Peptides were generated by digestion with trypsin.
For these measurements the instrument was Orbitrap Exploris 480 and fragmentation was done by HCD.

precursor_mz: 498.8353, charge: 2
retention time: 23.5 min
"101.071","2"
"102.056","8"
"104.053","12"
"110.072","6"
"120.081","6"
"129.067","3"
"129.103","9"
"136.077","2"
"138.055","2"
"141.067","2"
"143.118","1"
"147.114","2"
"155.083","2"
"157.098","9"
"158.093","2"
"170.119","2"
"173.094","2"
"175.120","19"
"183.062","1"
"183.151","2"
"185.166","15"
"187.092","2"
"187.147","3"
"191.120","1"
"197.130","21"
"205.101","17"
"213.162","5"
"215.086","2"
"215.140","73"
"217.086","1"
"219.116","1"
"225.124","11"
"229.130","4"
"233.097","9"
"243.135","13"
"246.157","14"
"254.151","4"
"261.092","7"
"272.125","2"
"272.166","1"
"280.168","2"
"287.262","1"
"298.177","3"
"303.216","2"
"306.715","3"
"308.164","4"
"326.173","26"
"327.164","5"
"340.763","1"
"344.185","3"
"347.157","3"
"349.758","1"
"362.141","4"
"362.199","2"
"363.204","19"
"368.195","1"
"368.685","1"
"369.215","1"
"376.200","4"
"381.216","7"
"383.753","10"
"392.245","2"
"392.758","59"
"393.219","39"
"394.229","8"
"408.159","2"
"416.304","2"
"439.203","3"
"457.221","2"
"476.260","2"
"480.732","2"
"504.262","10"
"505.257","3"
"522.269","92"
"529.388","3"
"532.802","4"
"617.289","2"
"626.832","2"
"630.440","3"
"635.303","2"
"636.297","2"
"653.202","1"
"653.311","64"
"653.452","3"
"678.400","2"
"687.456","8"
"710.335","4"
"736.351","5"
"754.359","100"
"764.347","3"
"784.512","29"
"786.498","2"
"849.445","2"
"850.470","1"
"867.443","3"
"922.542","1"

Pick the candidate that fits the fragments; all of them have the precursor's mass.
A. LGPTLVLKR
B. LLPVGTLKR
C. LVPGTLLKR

Option C, LVPGTLLKR.

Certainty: 99%
Matched peaks: 158.093: y1-NH3, 175.120: y1, 185.166: a2, 213.162: b2, 303.216: y2, 306.715: y5-H2O^2+, 383.753: y7-H2O^2+, 392.758: y7^2+, 416.304: y3, 529.388: y4, 630.440: y5, 687.456: y6, 784.512: y7